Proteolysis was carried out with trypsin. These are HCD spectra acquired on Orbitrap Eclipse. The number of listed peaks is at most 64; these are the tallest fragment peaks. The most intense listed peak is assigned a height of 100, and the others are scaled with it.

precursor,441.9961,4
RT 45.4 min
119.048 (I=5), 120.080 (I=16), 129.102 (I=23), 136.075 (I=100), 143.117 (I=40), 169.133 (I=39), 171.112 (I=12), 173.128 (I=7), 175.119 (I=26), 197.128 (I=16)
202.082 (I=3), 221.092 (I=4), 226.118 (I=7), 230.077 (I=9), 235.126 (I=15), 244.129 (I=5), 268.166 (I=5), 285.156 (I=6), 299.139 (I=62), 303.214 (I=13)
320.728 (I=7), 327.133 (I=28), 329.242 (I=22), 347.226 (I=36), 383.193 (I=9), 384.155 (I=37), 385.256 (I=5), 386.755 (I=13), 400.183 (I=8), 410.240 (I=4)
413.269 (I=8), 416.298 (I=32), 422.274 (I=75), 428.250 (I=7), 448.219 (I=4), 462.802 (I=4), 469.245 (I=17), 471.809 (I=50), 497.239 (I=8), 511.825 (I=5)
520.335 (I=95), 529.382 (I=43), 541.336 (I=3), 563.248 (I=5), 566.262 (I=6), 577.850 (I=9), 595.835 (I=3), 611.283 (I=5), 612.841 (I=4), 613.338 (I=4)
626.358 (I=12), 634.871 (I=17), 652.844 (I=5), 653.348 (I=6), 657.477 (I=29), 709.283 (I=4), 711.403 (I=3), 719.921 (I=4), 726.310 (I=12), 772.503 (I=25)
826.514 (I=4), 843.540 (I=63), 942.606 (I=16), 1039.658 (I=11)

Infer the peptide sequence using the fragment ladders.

Precursor (4+) at m/z 441.9961: neutral mass 1763.955 Da.

y series, C-terminal residue first, counted from water plus a proton (19.018):
y1 175.119: +156.101 = R
y2 303.214: +128.095 = K
y3 416.298: +113.084 = L/I
y4 529.382: +113.084 = L/I
y5 657.477: +128.095 = K
y6 772.503: +115.026 = D
y7 843.540: +71.037 = A
y8 942.606: +99.066 = V
y9 1039.658: +97.052 = P
From the end of the y ladder to the whole peptide (MH+): 725.30 = a gap, not read here

b ladder, read from the N-terminal end, beginning with a proton (1.007):
b2 327.133: +326.126 = a gap consistent with Y + Y
b3 384.155: +57.022 = G
b4 497.239: +113.084 = L/I
b5 611.283: +114.044 = N
b6 726.310: +115.027 = D

Putting the steps together: [326.126]GLNDPVADKLLKR. This is not a full sequence. Read L as L or I.

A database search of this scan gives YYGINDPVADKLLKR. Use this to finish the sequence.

326.126: YY, 326.127 by calculation
Total: 1763.957 Da calculated, 1763.955 Da from the precursor.

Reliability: confident
Interpreted peaks:
mz,ion
175.119,y1
303.214,y2
416.298,y3
529.382,y4
657.477,y5
329.242,y5++
772.503,y6
386.755,y6++
843.540,y7
422.274,y7++
942.606,y8
471.809,y8++
1039.658,y9
520.335,y9++
347.226,y9+++
577.850,y10++
634.871,y11++
719.921,y13++
327.133,b2
384.155,b3
497.239,b4
611.283,b5
726.310,b6
320.728,y5-NH3++
826.514,y7-NH3
413.269,y7-H2O++
462.802,y8-H2O++
511.825,y9-NH3++
626.358,y11-NH3++
711.403,y13-NH3++
709.283,b6-NH3
299.139,a2
469.245,a4
143.117,int. GI-CO
169.133,int. PV-CO
171.112,int. GI
197.128,int. PV
202.082,int. ND-CO
221.092,int. YG
230.077,int. ND
244.129,int. DK
268.166,int. PVA
285.156,int. GIN
383.193,int. DPVA
400.183,int. GIND
428.250,int. ADKL
448.219,int. YGIN
136.075,imm. Y